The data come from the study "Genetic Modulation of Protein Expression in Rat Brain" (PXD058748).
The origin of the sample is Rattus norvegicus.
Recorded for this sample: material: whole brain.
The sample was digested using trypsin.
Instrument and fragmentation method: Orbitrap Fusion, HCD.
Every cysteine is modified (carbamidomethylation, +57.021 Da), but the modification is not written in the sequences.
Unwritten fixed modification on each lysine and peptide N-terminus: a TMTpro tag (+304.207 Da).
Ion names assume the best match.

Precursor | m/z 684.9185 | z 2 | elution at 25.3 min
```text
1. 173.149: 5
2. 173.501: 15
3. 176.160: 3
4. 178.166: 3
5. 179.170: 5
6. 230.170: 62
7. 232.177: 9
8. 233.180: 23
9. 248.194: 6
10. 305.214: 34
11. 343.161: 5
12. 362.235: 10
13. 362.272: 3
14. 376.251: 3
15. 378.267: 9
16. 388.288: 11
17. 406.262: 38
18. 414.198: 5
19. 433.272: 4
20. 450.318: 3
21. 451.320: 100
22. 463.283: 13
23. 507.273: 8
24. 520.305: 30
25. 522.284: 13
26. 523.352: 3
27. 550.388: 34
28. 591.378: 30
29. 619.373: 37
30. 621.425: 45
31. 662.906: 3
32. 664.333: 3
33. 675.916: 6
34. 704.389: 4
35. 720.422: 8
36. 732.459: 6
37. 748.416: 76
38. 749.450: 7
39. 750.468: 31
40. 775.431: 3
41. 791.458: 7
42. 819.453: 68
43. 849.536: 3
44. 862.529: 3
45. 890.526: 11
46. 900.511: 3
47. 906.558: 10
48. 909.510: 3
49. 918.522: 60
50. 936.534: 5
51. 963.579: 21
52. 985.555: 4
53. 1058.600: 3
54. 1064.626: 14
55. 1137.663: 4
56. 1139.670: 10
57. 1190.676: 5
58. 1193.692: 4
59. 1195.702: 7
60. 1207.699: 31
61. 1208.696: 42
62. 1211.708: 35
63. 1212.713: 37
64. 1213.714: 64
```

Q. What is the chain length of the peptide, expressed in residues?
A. 8 amino acid residues.

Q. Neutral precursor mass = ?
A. 1367.822 Da [(m/z − 1.00728) × 2].

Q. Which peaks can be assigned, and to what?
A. 451.320 -> y1; 550.388 -> y2; 621.425 -> y3; 750.468 -> y4; 849.536 -> y5; 906.558 -> y6; 963.579 -> y7; 406.262 -> b1; 463.283 -> b2; 520.305 -> b3; 619.373 -> b4; 748.416 -> b5; 819.453 -> b6; 918.522 -> b7; 732.459 -> y4-H2O; 900.511 -> b7-H2O; 378.267 -> a1; 591.378 -> a4; 720.422 -> a5; 791.458 -> a6; 890.526 -> a7; 675.916 -> precursor-H2O++; 343.161 -> int(GGVE); 305.214 -> tag ion

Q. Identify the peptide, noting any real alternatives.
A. TGGVEAVK
Certainty: 99%
Next best: nothing close

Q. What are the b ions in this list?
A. b1, b2, b3, b4, b5, b6 and b7.

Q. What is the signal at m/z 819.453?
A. The annotation at m/z 819.453 is b6, which stands for the first 6 residues (TGGVEA), charge 1+.

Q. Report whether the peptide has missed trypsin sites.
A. No missed cleavages.